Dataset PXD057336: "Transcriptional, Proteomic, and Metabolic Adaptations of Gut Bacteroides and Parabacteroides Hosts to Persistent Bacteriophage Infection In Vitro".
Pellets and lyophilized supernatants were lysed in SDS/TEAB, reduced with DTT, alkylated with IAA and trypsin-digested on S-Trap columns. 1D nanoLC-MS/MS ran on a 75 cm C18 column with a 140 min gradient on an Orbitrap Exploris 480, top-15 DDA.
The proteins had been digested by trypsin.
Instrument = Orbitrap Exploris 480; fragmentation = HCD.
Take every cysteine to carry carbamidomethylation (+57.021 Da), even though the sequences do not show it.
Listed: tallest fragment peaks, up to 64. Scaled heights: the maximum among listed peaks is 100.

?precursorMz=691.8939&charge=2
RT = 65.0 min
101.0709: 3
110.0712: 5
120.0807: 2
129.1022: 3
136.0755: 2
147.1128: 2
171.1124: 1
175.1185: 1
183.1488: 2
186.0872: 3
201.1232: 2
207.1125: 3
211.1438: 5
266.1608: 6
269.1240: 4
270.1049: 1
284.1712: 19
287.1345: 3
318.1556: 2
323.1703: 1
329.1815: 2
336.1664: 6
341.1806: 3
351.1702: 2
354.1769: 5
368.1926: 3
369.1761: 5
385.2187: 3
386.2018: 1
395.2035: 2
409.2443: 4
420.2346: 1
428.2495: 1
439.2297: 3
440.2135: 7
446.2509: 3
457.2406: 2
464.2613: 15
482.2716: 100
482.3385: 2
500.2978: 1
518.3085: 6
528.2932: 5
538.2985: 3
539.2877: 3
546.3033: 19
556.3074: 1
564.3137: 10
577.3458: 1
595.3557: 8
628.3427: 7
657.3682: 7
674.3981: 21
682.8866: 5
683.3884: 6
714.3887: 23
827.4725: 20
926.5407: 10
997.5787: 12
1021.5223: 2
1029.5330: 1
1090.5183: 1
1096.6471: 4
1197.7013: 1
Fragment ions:
  175.1185 y1 +R
  657.3682 y6
  714.3887 y7 +G
  827.4725 y8 +I
  926.5407 y9 +V
  997.5787 y10 +A
  1096.6471 y11 +V
  1197.7013 y12 +T
  186.0872 b2 +QG
  287.1345 b3 +T
  386.2018 b4 +V
  457.2406 b5 +A
  556.3074 b6 +V
  269.1240 b3-H2O
  270.1049 b3-NH3
  368.1926 b4-H2O
  369.1761 b4-NH3
  439.2297 b5-H2O
  440.2135 b5-NH3
  538.2985 b6-H2O
  101.0709 a1
  682.8866 precursor-H2O(2+)
  329.1815 GTVA internal
  683.3884 precursor-H2O(2+) isotope
Peptide matches:
1. QGTVAVIGPLGNTR	0.99
Mods: none | Precursor mass error: +4.0 ppm | Stretches of unproven order: Q1-G2, P9-T13